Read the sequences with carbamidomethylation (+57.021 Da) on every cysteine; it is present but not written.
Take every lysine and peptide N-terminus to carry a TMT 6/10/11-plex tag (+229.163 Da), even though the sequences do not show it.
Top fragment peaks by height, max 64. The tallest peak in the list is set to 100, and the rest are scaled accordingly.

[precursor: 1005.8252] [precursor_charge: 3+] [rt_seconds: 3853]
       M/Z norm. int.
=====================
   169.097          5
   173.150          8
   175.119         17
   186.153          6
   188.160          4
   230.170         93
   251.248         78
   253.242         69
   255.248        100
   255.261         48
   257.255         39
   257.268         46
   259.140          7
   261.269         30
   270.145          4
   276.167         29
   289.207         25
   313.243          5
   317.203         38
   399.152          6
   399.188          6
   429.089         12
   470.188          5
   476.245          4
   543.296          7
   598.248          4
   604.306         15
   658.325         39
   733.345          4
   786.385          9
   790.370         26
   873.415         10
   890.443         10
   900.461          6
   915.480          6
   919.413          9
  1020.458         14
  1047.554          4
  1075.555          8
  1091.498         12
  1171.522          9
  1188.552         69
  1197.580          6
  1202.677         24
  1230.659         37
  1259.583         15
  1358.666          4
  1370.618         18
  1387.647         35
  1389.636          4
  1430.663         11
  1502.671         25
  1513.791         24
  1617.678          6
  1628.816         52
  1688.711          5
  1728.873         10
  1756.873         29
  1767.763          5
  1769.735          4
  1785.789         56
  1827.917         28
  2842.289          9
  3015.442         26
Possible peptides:
1) SPEDQSKPADDQAPATEGEQAETR, probability 0.99
Modified residues: only the fixed ones
Chemical formula: C118[13C]8H201N33[15N]2O50
Precursor error: +2.2 ppm
Matched intensity: 58%
Bonds covered: 19 of 23
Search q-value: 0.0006
Protein's organism: Cyprinodon variegatus
Order taken from the database: P2-E3, P8-D10, A21-E22
Identified fragments: int PA at 169.10 | y1 at 175.12 | tag ion at 230.17 | y2-NH3 at 259.14 | int PAT at 270.15 | y2 at 276.17 | a1 at 289.21 | b1 at 317.20 | int PADD at 399.15 | int PATE at 399.19 | int PEDQ at 470.19 | y4 at 476.25 | b3 at 543.30 | int PADDQA at 598.25 | y5 at 604.31 | b4 at 658.33 | y6 at 733.35 | b5 at 786.39 | y7 at 790.37 | b6 at 873.42 | y8 at 919.41 | y9 at 1020.46 | y10 at 1091.50 | y11-NH3 at 1171.52 | y11 at 1188.55 | b19-H2O++ at 1197.58 | y12 at 1259.58 | y13-NH3 at 1370.62 | y13 at 1387.65 | y14 at 1502.67 | b10 at 1513.79 | b11 at 1628.82 | a12 at 1728.87 | b12 at 1756.87 | y17-H2O at 1767.76 | y17 at 1785.79 | b13 at 1827.92 | parent at 3015.44

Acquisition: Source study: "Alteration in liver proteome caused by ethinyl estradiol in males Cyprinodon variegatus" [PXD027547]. Species sampled: Cyprinodon variegatus. Experimental condition: run type: fraction series; material: liver; sex: male; TMT mix: 5 ethinyl estradiol 100 ng/L pools and 5 solvent control (DMSO) pools; time: 7 days exposure. Proteins were proteolysed with trypsin. Instrument for these spectra: LTQ Orbitrap Elite.